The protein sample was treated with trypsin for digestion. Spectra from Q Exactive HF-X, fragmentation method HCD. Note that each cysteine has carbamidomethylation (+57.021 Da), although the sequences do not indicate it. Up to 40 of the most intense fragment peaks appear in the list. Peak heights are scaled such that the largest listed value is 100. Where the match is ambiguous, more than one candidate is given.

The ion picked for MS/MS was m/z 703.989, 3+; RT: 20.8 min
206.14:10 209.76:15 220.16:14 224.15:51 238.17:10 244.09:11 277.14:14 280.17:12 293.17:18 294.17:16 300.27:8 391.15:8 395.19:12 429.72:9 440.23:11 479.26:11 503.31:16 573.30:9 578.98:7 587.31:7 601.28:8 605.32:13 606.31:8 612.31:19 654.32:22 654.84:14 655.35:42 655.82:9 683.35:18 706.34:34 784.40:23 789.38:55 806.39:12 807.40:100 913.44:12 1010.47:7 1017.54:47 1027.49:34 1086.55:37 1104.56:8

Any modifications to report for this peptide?
Yes. Modification entry: a heavy SILAC label on R2, phosphorylation on T7 and a SILAC label on K19.

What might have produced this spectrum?
MR(+6)PNSNT(ph)PVNETATASDSK(+4)
Reliability: 0.98

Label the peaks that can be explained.
y2-H2O at 220.16, y2 at 238.17, b2-NH3 at 277.14, b2 at 294.17, b7-H3PO4++ at 395.19, y4 at 440.23, y6 at 612.31, y7 at 683.35, b6 at 706.34, y8 at 784.40, b7-H3PO4 at 789.38, y9 at 913.44, y10 at 1027.49